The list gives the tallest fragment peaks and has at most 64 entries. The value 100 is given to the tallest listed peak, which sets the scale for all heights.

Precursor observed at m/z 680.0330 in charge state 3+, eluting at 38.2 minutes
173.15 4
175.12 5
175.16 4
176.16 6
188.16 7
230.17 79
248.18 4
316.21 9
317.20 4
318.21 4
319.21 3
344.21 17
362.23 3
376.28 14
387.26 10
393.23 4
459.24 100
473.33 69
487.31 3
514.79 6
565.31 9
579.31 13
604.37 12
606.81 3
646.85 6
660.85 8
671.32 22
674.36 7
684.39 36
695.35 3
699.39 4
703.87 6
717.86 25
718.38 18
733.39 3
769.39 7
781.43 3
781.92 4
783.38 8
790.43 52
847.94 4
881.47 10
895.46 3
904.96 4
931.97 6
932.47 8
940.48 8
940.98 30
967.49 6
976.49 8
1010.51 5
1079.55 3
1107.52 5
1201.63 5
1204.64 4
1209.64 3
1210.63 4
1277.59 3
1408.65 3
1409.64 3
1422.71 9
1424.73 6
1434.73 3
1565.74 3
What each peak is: y1 = 376.28, y2 = 473.33, y3 = 604.37, y5 = 881.47, y6 = 1010.51, y7^2+ = 684.39, y9^2+ = 790.43, y10^2+ = 847.94, b1 = 344.21, b2 = 459.24, b4 = 671.32, b5^2+ = 514.79, b6^2+ = 579.31, b7^2+ = 660.85, b8 = 1434.73, b8^2+ = 717.86, b9 = 1565.74, b9^2+ = 783.38, y8-NH3^2+ = 733.39, y9-H2O^2+ = 781.43, y9-NH3^2+ = 781.92, p-NH3^3+ = 674.36, internal-K(tmt)E = 487.31, internal-PDK(tmt)E = 699.39, internal-PDK(tmt)EYN = 976.49, whole tag = 230.17
Best candidate: (tmt)-NDPDK(tmt)EYNMPK(tmt) (prob. 99%)
Modified residues: a TMT 6/10/11-plex tag on the N-terminus, a TMT 6/10/11-plex tag on K5 and a TMT 6/10/11-plex tag on K11
Molecular formula: C81[13C]12H147N18[15N]3O27S
Matched intensity: 69%
Bond coverage: 9 of 10
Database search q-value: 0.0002
Stretches of unproven order: P3-D4

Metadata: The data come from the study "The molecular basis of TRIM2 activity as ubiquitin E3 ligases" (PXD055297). The study's record names Homo sapiens and Mus musculus. Sample conditions: method: TMT isobaric labelling, high pH reversed-phase fractionation, nanoLC-MS/MS DDA; fraction: fraction 10. Protease used: trypsin. Precursor fragmentation: HCD.